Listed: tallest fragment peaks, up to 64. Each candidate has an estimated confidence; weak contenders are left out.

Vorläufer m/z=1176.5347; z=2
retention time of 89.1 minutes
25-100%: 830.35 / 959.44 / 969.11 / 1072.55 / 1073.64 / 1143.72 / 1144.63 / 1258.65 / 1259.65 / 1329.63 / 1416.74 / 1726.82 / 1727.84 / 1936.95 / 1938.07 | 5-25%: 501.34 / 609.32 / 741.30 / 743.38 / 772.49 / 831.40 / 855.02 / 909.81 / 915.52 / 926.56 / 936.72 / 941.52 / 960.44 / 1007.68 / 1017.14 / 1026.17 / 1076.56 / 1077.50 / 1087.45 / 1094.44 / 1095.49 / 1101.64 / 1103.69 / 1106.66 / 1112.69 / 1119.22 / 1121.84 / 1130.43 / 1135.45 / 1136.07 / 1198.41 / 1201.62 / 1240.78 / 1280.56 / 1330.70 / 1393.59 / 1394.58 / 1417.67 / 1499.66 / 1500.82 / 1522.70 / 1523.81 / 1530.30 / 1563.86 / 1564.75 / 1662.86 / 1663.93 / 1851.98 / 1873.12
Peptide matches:
1) MGINPIM(+31.99)M(+15.99)SAGELESGNAGEPAK - highly likely, 90%
Mods: dioxidation on M7 and oxidation on M8
Elemental formula: C95H158N26O37S3
Theoretical neutral mass: 2351.0443 Da
Precursor mass error: +4.5 ppm
Intensity explained: 75%
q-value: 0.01
Neutral mass: 2351.055 Da
Explained peaks:
  501.34 y5
  609.32 b6-NH3
  743.38 y8
  772.49 b7-NH3
  830.35 y9
  831.40 y9 isotope
  855.02 y17-H2O++
  941.52 y10-H2O
  959.44 y10
  960.44 y10 isotope
  969.11 y19++
  1017.14 y20-H2O++
  1026.17 y20++
  1072.55 y11
  1073.64 y11 isotope
  1076.56 b10-H2O
  1094.44 b10
  1095.49 b10 isotope
  1201.62 y12
  1240.78 y13-H2O
  1258.65 y13
  1259.65 y13 isotope
  1280.56 b12
  1329.63 y14
  1330.70 y14 isotope
  1393.59 b13
  1394.58 b13 isotope
  1416.74 y15
  1417.67 y15 isotope
  1522.70 b14
  1523.81 b14 isotope
  1563.86 y16
  1564.75 y16 isotope
  1726.82 y17
  1727.84 y17 isotope
  1851.98 b18
  1936.95 y19
  1938.07 y19 isotope

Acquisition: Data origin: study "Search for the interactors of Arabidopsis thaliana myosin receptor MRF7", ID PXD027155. The sample was taken from Arabidopsis thaliana. Experimental condition: strain: Col-0; material: whole seedlings; genotype: overexpression of GFP-MRF7; treatment: GFP-Trap pull-down; time: 2 weeks; medium: half-strength MS agar; extract: GFP-Trap co-immunoprecipitate, in-gel trypsin digest. Digestion protease: trypsin. Instrument = LTQ Orbitrap Velos; fragmentation = CID. Fragment m/z values are accurate only to about 0.5.